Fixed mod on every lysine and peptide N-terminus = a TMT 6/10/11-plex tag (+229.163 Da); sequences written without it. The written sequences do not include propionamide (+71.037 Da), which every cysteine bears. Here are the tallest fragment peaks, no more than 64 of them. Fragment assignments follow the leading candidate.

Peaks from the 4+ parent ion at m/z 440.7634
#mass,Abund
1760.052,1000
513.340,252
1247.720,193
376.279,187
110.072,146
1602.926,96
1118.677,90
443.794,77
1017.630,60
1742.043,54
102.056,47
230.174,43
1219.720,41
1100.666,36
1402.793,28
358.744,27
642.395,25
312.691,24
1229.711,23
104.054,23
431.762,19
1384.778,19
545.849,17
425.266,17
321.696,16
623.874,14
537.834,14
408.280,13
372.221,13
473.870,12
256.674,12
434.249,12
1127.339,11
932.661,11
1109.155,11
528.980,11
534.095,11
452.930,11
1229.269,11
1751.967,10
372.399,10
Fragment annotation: y1 = 376.279 | y2 = 513.340 | y3²⁺ = 321.696 | y4²⁺ = 372.221 | b2²⁺ = 358.744 | b3²⁺ = 408.280 | b4²⁺ = 443.794 | b5 = 1017.630 | b6 = 1118.677 | b7 = 1247.720 | b8 = 1384.778 | y3-H2O²⁺ = 312.691 | b6-H2O = 1100.666 | b7-H2O = 1229.711 | a7 = 1219.720 | precursor = 1760.052 | E immonium = 102.056 | M immonium = 104.054 | H immonium = 110.072 | intact tag = 230.174
Potential peptides:
#1 KEVAMTEHK (0.99)
Mods: only the fixed ones
Elemental formula: C69[13C]12H137N16[15N]3O21S
Share of listed intensity explained: 85%
Bond coverage: 7 of 8
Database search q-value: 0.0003
Protein's organism: Mus musculus
Residues whose order the peaks leave open: K1-E2

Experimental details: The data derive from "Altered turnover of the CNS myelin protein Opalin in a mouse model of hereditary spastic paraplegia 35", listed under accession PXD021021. Sample from Mus musculus. The study asks how loss of fatty acid 2-hydroxylase (FA2H), the cause of spastic paraplegia 35, changes the protein make-up of central nervous system myelin. Brain myelin from wild-type and FA2H knockout mice aged 6, 13 and 17 months was compared by TMT-labelled quantitative proteomics. Myelin purified from brain by sucrose gradient; acetone precipitation, DTT reduction, acrylamide alkylation, trypsin digestion, TMTsixplex labelling, OFFGEL fractionation (12 fractions), StageTip desalting; Easy-nLC C18 60 min gradient, Orbitrap Velos HCD top10. The sample: material: brain myelin; mixed conditions: wild type and FA2H knockout at 6, 13 and 17 months. For digestion, trypsin was used. Source instrument: LTQ Orbitrap Velos. Where isotope peaks gave a fragment's charge, it was converted to its singly charged m/z.